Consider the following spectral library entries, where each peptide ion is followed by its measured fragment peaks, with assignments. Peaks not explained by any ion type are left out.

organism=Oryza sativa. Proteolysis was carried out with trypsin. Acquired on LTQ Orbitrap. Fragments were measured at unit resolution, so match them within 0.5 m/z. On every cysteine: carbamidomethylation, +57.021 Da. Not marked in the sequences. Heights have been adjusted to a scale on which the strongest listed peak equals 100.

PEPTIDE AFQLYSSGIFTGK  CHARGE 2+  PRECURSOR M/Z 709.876
305.2 <34> (y(3))
347.1 <14> (b(3))
434.3 <13> (y(4)-H2O)
452.2 <100> (y(4))
460.2 <22> (b(4))
565.4 <11> (y(5))
592.0 <16> (y(11)-H2O^2)
595.2 <11> (a(5))
600.8 <42> (y(11)^2)
606.3 <13> (b(5)-NH3)
622.4 <51> (y(6))
623.2 <55> (b(5))
674.4 <9> (y(12)^2)
701.0 <64> (precursor-H2O^2)
796.4 <83> (y(8))
854.5 <12> (b(8))
941.4 <8> (y(9)-H2O)
949.3 <20> (b(9)-H2O)
959.3 <93> (y(9))
960.4 <6> (y(9) isotope)
967.2 <82> (b(9))
1054.5 <8> (y(10)-H2O)
1072.4 <38> (y(10))
1096.6 <8> (b(10)-H2O)
1197.4 <12> (b(11)-H2O)
1272.3 <6> (b(12))
Assignment confidence: 0.99